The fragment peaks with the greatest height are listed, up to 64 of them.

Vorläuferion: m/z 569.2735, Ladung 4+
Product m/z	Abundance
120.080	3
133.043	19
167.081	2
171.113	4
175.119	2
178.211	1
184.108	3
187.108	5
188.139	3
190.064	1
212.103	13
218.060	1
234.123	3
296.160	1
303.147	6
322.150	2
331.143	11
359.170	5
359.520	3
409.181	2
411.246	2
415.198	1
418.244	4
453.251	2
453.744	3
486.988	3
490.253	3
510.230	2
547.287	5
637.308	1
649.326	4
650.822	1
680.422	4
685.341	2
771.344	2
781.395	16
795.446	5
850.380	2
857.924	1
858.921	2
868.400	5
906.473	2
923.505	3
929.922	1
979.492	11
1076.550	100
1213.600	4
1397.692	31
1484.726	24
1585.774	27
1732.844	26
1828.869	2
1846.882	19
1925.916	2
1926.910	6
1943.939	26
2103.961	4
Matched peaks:
| m/z | ion |
|---|---|
| 120.080 | immonium F |
| 133.043 | immonium C(cam) |
| 171.113 | b2 |
| 175.119 | y1 |
| 184.108 | int. PN-CO |
| 187.108 | int. VS |
| 190.064 | int. GC(+57.02)-CO |
| 212.103 | int. PN |
| 218.060 | int. GC(+57.02) |
| 296.160 | int. PPT |
| 303.147 | a3 |
| 322.150 | int. PSH |
| 331.143 | b3 |
| 359.170 | int. PNF |
| 359.520 | y10^3+ |
| 409.181 | int. SPSH |
| 418.244 | y4 |
| 490.253 | y9^2+ |
| 547.287 | y5 |
| 650.822 | y12^2+ |
| 781.395 | y7 |
| 857.924 | y16-H2O^2+ |
| 979.492 | y9 |
| 1076.550 | y10 |
| 1213.600 | y11 |
| 1397.692 | y13 |
| 1484.726 | y14 |
| 1585.774 | y15 |
| 1732.844 | y16 |
| 1828.869 | y17-H2O |
| 1846.882 | y17 |
| 1925.916 | y18-H2O |
| 1926.910 | y18-NH3 |
| 1943.939 | y18 |
| 2103.961 | y19 |
Proposed sequence: LGC(+57.02)PNFTSPSHPPTPHEGVSR
Match confidence: 99%
Molecular formula: C98H148N30O31S
Precursor mass error: +0.1 ppm
Share of listed intensity explained: 87%
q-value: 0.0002
Observed mass: 2273.065 Da
Order not shown by the fragments: L1-G2, P13-T14, P15-H16, G18-S20

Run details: The study covers Spodoptera frugiperda and Trichoplusia ni. Conditions of this sample: strain: High Five; material: cells; extract: tryptic peptides, high pH reversed-phase prefractionated; method: MaxQuant Andromeda peak list, HCD FTMS. The proteins were cleaved with trypsin. Charge deconvolution was applied to those fragments whose charge was readable.